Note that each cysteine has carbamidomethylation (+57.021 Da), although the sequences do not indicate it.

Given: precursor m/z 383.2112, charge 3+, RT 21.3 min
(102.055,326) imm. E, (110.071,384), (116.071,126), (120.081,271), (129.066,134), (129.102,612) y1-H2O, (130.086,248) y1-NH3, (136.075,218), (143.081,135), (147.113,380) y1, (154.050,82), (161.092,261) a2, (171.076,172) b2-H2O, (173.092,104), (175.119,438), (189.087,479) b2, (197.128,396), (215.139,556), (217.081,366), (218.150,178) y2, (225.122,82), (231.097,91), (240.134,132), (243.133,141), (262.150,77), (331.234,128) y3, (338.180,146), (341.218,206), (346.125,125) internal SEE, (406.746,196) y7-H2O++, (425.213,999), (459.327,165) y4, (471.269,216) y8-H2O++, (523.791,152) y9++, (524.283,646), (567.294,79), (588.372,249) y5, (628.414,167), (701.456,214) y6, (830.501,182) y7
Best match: TSEEIEKLAK
How sure: almost certain
Other possibilities: none in contention
Modified residues: none
Calculated mass: 1146.6132 Da
Precursor error: -1.3 ppm
Explained intensity: 42%
Bonds covered: 9 of 9
Measured neutral mass: 1146.612 Da

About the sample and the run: Origin (species): Homo sapiens. Sample conditions: material: ejaculated spermatozoa. Digestion enzyme: trypsin. Fragmentation = HCD.